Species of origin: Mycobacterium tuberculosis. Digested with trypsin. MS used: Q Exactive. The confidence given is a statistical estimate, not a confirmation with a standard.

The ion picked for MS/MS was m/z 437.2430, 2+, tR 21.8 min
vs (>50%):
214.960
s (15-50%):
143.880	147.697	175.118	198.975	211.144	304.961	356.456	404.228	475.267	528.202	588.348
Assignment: EGVLASAAR (very high)
Modified residues: none | Formula: C36H64N12O13 | Calculated monoisotopic mass: 872.4716 Da | Explained intensity: 40% | Bond coverage: 4 of 8 | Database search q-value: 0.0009
Assignments: 175.118 is y1 | 404.228 is y4 | 475.267 is y5 | 588.348 is y6